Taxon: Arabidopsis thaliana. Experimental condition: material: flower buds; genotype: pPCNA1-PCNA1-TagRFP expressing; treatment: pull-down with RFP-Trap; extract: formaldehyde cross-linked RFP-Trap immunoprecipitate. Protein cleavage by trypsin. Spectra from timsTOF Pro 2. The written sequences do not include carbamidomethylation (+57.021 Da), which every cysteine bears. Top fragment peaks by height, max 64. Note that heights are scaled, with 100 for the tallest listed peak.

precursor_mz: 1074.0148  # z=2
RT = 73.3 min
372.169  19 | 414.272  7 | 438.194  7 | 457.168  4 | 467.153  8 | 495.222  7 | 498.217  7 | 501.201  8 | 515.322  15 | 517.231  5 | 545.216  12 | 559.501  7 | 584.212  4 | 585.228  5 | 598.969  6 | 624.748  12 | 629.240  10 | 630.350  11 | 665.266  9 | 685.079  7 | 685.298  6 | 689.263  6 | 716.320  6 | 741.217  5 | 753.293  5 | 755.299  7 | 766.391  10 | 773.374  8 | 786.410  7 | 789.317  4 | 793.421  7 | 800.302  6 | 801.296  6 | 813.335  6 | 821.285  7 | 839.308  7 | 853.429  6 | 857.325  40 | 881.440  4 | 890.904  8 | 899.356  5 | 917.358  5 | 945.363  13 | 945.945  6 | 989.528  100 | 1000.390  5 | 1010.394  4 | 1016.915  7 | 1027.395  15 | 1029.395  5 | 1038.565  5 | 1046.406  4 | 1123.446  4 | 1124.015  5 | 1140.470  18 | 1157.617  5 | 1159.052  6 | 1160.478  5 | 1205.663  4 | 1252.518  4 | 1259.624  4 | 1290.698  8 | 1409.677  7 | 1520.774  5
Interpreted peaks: 414.272 y4+, 515.322 y5+ +T, 630.350 y6+ +D, 793.421 y7+ +Y, 989.528 y9+ +PV, 1290.698 y12+ +STI, 517.231 b4+, 800.302 b7+ +Q[Ammonia-loss]GD, 857.325 b8+ +G, 839.308 b8-H2O+, 1027.395 b10-H2O+, 1140.470 b11-H2O+
Proposed sequence: CIWGQ[Ammonia-loss]GDGSTIPVYDTPIGK
Reliability: 35%
Other contenders: another sequence or form, 65%
Observed mass: 2146.015 Da